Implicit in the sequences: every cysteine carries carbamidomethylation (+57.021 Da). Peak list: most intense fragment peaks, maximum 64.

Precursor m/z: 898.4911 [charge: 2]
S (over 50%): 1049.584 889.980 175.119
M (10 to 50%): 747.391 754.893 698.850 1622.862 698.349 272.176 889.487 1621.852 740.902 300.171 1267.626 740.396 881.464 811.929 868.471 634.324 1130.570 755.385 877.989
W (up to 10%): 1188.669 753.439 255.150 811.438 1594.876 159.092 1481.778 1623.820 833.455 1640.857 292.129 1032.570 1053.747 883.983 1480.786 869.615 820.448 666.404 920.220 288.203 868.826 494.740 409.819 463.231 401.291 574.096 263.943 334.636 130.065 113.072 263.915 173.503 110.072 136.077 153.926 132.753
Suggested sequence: WLYQRPQASHQLLR (very high, 99%)
Modifications: none
Share of listed intensity explained: 77%
Bond coverage: 9 of 13
From protein: Uroporphyrinogen decarboxylase (UROD, P06132)
Protein positions: 180-193
Species: Homo sapiens
Measured neutral mass: 1794.968 Da
Order taken from the database: W1-L2, Q4-R5, P6-A8
Peak labels:
mz,ion
110.07,imm H
136.08,imm Y
159.09,imm W
175.12,y1
272.18,a2
288.20,y2
292.13,internal YQ
300.17,b2
401.29,y3
463.23,b3
634.32,b10²⁺
666.40,y5
698.35,b11²⁺
698.85,b11²⁺ iso1
740.40,y12-NH3²⁺
740.90,y12-NH3²⁺ iso1
747.39,b5
753.44,y6
754.89,b12²⁺
811.44,b13²⁺
889.49,precursor-H2O²⁺
889.98,precursor-NH3²⁺
1032.57,y9-NH3
1049.58,y9
1130.57,b9
1188.67,y10-NH3
1267.63,b10
1621.85,b13
1622.86,b13 iso1

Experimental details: The specimen is from Homo sapiens. The digesting enzyme was trypsin. Note that fragmentation was by HCD.